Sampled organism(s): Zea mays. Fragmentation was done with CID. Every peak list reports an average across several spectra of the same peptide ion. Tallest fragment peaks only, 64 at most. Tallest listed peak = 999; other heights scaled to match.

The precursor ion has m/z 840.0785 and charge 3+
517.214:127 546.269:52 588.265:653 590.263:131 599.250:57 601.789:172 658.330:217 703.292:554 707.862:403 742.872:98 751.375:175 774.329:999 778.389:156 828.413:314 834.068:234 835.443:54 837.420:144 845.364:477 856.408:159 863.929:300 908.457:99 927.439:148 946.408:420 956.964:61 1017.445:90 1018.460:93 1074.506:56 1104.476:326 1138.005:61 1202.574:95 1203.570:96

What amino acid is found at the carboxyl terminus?
Arginine (R).

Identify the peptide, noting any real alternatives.
ILGWDDGVAFQLVSATAADPSN[Deamidated]GGR, 0.99

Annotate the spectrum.
  774.329 y8
  588.265 y6
  703.292 y7
  845.364 y9
  946.408 y10
  1104.476 y12
  828.413 a8
  834.068 precursor-H2O+++
  856.408 b8
  927.439 b9
  1203.570 b11 isotope
  1202.574 b11
  1018.460 y11 isotope
  1017.445 y11
  1138.005 y23-NH3++
  1074.506 b10

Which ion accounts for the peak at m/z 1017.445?
At m/z 1017.445: y11, corresponding to the last 11 residues (ATAADPSNGGR), charge 1+.

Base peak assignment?
The m/z 774.329 peak is y8, meaning the last 8 residues (ADPSNGGR), charge 1+.

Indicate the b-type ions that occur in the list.
b8, b9, b10 and b11.